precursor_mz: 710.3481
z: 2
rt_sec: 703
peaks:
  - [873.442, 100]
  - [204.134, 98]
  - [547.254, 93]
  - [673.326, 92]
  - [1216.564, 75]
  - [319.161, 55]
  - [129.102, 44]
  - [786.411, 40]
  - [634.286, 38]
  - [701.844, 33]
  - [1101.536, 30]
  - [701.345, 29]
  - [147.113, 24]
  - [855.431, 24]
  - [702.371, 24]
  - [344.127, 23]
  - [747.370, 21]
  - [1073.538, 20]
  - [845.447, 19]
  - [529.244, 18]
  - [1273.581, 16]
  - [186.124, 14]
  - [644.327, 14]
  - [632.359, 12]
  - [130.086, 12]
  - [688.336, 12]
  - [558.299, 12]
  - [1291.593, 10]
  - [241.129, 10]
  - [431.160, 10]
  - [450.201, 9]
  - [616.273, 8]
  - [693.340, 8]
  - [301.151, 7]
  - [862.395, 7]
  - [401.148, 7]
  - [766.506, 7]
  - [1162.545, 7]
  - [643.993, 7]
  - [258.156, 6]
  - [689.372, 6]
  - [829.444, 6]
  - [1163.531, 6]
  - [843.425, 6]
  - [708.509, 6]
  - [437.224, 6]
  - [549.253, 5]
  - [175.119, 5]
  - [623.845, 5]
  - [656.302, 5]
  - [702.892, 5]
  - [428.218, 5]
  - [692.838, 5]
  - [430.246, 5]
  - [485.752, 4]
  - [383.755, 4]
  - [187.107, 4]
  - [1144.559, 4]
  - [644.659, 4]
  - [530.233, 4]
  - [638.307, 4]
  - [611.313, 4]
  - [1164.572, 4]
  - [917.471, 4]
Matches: {"TRTAQDISPMDGK": "99%"}
Modifications: none
Elemental formula: C57H98N18O22S
Theoretical neutral mass: 1418.6824 Da
Matched intensity: 85%
Cleavages seen: 10 of 12
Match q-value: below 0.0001
Organism: Akkermansia muciniphila
Order not fixed by the main ion series: T1-R2, T3-A4
Ions assigned: y(1) (147.113), y(2) (204.134), y(3) (319.161), y(4) (450.201), y(5) (547.254), y(6) (634.286), y(7) (747.370), y(8) (862.395), y(11) (1162.545), b(2) (258.156), b(4) (430.246), b(5) (558.299), b(6) (673.326), b(7) (786.411), b(8) (873.442), b(8)²⁺ (437.224), b(9)²⁺ (485.752), b(10) (1101.536), b(11) (1216.564), b(12) (1273.581), y(1)-H2O (129.102), y(1)-NH3 (130.086), y(2)-H2O (186.124), y(2)-NH3 (187.107), y(3)-H2O (301.151), y(5)-H2O (529.244), y(5)-NH3 (530.233), y(6)-H2O (616.273), b(2)-NH3 (241.129), b(6)-NH3 (656.302), b(8)-H2O (855.431), b(8)-H2O²⁺ (428.218), a(8) (845.447), a(10) (1073.538), precursor-H2O²⁺ (701.345), internal PMD (344.127), internal PMDG (401.148), internal SPMD (431.160), precursor-H2O²⁺ M+1 (701.844)

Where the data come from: Sample origin: Akkermansia muciniphila ATCC BAA-835. Conditions of this sample: strain: MucT (ATCC BAA-835); material: cells; medium: basal medium; treatment: vehicle control; time: 21 h. The protease used was trypsin. Tandem mass spectra were obtained on Orbitrap Exploris 480 by means of HCD fragmentation.